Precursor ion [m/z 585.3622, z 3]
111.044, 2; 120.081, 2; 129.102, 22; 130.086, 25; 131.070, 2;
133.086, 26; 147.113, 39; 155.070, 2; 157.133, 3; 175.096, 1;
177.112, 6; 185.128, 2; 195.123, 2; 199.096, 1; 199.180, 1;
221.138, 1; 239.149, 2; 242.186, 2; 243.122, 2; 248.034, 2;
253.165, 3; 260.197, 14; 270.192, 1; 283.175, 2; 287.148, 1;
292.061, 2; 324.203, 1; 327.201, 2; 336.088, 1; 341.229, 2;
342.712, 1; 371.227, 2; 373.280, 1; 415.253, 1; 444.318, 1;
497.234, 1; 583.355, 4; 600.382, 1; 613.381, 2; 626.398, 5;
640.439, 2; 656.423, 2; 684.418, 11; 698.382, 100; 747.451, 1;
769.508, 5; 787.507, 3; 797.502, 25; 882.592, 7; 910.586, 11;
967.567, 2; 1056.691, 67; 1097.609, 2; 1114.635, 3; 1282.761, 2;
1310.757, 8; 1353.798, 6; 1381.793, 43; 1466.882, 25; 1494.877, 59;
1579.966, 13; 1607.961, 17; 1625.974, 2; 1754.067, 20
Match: ALRLEDIRFPVALIK
How sure: 99%
Not ruled out: none
Modified residues: none
Chemical formula: C82H140N22O20
Theoretical neutral mass: 1753.0614 Da
Matched intensity: 79%
Cleavages seen: 10 of 14
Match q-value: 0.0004
Protein: Ribulose bisphosphate carboxylase large chain (cbbL, P54205)
Protein positions: 127-141
Observed mass: 1753.065 Da
Order not fixed by the main ion series: A1-L2, L4-E5, I7-R8, P10-V11
Ions assigned: 120.081: F immonium, 129.102: y1-H2O, 130.086: y1-NH3, 147.113: y1, 157.133: a2, 185.128: b2, 242.186: y2-H2O, 260.197: y2, 270.192: int(LR), 283.175: b5-H2O++, 324.203: b3-NH3, 341.229: b3, 373.280: y3, 444.318: y4, 583.355: b5, 640.439: y6, 698.382: b6, 787.507: y7, 967.567: b8, 1056.691: y9, 1097.609: b9-NH3, 1114.635: b9, 1282.761: y11-H2O, 1310.757: b11, 1353.798: a12, 1381.793: b12, 1466.882: a13, 1494.877: b13, 1579.966: a14, 1607.961: b14, 1754.067: p

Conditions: The biological material was derived from Synechocystis sp. PCC 6803. The sample: strain: PCC 6803 wild type; material: cells; genotype: wild type carrying rhamnose-inducible FLAG-tagged protein plasmid; medium: CD medium, high-density cultivation; time: 24 h after rhamnose induction; extract: anti-FLAG co-immunoprecipitation eluate. Proteins were subjected to digestion with trypsin. Which instrument? Q Exactive HF. Where isotope peaks gave a fragment's charge, it was converted to its singly charged m/z.